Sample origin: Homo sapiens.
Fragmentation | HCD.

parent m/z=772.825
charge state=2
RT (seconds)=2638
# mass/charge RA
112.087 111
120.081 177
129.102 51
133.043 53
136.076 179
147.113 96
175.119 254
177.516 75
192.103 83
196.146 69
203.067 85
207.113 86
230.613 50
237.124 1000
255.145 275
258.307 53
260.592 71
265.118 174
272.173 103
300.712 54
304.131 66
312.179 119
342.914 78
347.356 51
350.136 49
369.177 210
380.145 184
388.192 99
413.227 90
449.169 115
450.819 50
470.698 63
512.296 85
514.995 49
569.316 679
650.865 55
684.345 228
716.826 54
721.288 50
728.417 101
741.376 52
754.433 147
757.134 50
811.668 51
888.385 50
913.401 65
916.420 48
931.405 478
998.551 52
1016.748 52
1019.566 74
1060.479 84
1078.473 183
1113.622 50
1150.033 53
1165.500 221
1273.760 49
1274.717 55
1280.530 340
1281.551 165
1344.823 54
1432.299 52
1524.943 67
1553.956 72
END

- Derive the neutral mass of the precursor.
  The expression (m/z − 1.00728) × 2 evaluates to 1543.635 Da.

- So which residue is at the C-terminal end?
  Residue: arginine (R).

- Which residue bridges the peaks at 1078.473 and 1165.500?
  For a gap of 87.027, the match is serine (S), with residue mass 87.032.

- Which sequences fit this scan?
  TYDSFC(cam)SN(deam)GVTHR (prob. 99%)

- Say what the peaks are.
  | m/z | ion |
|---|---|
| 112.087 | imm(R-NH3) |
| 120.081 | imm(F) |
| 133.043 | imm(C(cam)) |
| 136.076 | imm(Y) |
| 175.119 | y1+ |
| 203.067 | internal DS |
| 237.124 | a2+ |
| 265.118 | b2+ |
| 312.179 | y2+ |
| 350.136 | internal DSF |
| 380.145 | b3+ |
| 413.227 | y3+ |
| 449.169 | b4-H2O+ |
| 512.296 | y4+ |
| 569.316 | y5+ |
| 684.345 | y6+ |
| 913.401 | y8-H2O+ |
| 931.405 | y8+ |
| 1078.473 | y9+ |
| 1165.500 | y10+ |
| 1280.530 | y11+ |